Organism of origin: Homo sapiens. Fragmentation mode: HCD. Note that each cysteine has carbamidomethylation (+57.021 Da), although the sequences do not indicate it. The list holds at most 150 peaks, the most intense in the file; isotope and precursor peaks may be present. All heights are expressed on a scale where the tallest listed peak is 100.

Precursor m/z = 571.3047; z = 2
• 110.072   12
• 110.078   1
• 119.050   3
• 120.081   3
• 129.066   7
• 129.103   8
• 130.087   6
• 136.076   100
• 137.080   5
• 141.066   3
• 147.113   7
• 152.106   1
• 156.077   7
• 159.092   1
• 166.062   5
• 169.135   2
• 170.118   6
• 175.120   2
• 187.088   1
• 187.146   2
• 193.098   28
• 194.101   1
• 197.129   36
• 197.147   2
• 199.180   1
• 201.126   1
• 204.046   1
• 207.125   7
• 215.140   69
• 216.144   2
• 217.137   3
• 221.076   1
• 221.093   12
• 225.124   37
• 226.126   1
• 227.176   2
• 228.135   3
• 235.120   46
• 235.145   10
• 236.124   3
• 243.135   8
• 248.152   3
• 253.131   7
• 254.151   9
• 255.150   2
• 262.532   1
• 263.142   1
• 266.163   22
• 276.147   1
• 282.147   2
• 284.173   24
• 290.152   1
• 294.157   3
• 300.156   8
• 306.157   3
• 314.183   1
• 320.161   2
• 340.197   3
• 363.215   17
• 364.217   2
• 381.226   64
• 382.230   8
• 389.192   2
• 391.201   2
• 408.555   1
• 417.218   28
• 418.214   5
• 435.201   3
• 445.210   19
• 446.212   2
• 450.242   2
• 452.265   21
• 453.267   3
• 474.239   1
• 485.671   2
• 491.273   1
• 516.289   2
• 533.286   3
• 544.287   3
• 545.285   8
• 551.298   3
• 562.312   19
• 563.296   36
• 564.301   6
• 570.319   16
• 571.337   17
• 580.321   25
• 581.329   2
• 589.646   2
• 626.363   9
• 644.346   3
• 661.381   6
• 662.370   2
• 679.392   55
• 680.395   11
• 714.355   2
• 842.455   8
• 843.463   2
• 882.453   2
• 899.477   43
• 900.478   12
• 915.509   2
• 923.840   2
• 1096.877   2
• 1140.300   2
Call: ELGYVQAPHK
Probability: 99%
Mods: none; Precursor error: +1.8 ppm; Intensity explained: 75%; Backbone bonds with an ion: 8 of 9; From protein: Protein-arginine deiminase type-3 (PADI3, Q9ULW8); Position in protein: 353-362; Taxon: Homo sapiens; Observed mass: 1140.595 Da; Residues whose order the peaks leave open: E1-L2
Ions assigned:
136.076 → Imm-Y
215.140 → a2
381.226 → y3
679.392 → y6
235.120 → internal PH
899.477 → y8
225.124 → b2-H2O
563.296 → y5-NH3
193.098 → internal GY-CO
580.321 → y5
284.173 → y2
266.163 → y2-H2O
452.265 → y4
445.210 → b4-H2O
363.215 → y3-H2O
900.478 → y8 isotope
221.093 → internal GY
110.072 → Imm-H
680.395 → y6 isotope
235.145 → internal YV-CO
129.103 → y1-H2O
382.230 → y3 isotope
842.455 → y7
243.135 → b2
300.156 → b3
147.113 → y1
207.125 → internal PH-CO
130.087 → y1-NH3
564.301 → y5-NH3 isotope
137.080 → Imm-Y isotope
228.135 → internal VQ
340.197 → y6++
306.157 → internal APH
453.267 → y4 isotope
236.124 → internal PH isotope
320.161 → internal GYV
843.463 → y7 isotope
282.147 → b3-H2O
450.242 → y8++
882.453 → y8-NH3
446.212 → b4-H2O isotope
662.370 → y6-NH3
364.217 → y3-H2O isotope
581.329 → y5 isotope
216.144 → a2 isotope
391.201 → internal YVQ
263.142 → internal YV
226.126 → b2-H2O isotope
194.101 → internal GY-CO isotope